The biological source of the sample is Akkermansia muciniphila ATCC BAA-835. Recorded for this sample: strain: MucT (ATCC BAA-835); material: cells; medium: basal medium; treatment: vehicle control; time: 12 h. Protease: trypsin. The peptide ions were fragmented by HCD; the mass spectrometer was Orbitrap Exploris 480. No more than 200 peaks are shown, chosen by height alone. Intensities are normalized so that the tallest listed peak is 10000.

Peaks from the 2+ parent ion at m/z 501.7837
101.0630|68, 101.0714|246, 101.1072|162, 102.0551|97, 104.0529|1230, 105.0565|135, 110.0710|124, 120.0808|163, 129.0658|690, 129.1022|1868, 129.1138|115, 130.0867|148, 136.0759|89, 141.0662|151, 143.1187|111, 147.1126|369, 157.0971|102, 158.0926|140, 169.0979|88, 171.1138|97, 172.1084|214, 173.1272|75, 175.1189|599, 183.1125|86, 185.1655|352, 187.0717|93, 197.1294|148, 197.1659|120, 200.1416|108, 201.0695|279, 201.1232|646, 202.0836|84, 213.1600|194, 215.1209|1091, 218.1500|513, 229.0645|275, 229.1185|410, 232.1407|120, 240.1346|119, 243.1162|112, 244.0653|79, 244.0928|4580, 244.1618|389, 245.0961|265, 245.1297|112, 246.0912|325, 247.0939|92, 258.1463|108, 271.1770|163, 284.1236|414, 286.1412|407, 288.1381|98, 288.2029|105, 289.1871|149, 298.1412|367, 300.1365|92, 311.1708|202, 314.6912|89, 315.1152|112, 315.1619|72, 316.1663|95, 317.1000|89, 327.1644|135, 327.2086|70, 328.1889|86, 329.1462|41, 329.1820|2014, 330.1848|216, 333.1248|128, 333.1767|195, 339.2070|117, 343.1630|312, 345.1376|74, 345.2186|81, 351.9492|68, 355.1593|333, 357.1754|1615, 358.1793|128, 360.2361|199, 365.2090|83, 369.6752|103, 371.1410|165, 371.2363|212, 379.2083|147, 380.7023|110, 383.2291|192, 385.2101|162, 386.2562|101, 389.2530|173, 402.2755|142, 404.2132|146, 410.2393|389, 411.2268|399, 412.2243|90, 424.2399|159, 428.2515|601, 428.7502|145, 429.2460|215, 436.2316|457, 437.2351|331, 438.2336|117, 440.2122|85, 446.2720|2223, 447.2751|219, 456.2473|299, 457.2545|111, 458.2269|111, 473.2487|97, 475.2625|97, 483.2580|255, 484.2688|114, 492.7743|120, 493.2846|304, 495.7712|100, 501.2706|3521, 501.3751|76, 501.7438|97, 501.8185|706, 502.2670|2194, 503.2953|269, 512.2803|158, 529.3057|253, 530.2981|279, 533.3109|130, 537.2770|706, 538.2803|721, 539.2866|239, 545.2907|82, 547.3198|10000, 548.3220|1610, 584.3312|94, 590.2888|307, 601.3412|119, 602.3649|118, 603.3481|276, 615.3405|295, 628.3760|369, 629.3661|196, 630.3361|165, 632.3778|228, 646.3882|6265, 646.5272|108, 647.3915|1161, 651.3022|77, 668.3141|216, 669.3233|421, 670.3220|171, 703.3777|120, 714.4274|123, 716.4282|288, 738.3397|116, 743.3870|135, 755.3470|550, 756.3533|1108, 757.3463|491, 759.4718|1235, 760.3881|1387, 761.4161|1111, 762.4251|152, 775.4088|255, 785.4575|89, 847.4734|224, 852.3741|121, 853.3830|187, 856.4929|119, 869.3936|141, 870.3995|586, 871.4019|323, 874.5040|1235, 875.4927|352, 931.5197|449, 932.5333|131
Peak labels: 175.1189: y1; 288.2029: y2; 389.2530: y3; 446.2720: y4; 547.3198: y5; 646.3882: y6; 759.4718: y7; 874.5040: y8; 931.5197: y9; 129.0658: b2; 244.0928: b3; 357.1754: b4; 456.2473: b5; 158.0926: y1-NH3; 271.1770: y2-NH3; 371.2363: y3-H2O; 429.2460: y4-NH3; 529.3057: y5-H2O; 530.2981: y5-NH3; 628.3760: y6-H2O; 629.3661: y6-NH3; 314.6912: y6-H2O^2; 856.4929: y8-H2O; 101.0714: a2; 329.1820: a4; 428.2515: a5; 492.7743: parent-H2O^2; 173.1272: VT-CO internal; 183.1125: VT-H2O internal; 185.1655: LV-CO internal; 201.1232: VT internal; 213.1600: LV internal; 229.1185: DL internal; 240.1346: VTG-H2O internal; 258.1463: VTG internal; 286.1412: GDL internal; 328.1889: DLV internal; 385.2101: GDLV internal; 129.1138: imm(R); 245.0961: b3 13C; 330.1848: a4 13C; 358.1793: b4 13C; 447.2751: y4 13C; 457.2545: b5 13C; 548.3220: y5 13C; 647.3915: y6 13C
Likeliest peptide: AGDLVTGTIR
Probability: 99%
Mods: none
Molecular formula: C42H75N13O15
Error: +2.3 ppm
Bonds covered: 9 of 9
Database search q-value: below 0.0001
Source protein: Transcription termination/antitermination protein NusA (nusA, B2UQQ4)
Order taken from the database: none
Likely co-fragmented peptide: MNSMTGFGR (2+, m/z 500.72): 232.1407: y2; 246.0912: b2; 333.1248: b3; 379.2083: y3; 436.2316: y4; 537.2770: y5; 668.3141: y6; 755.3470: y7; 869.3936: y8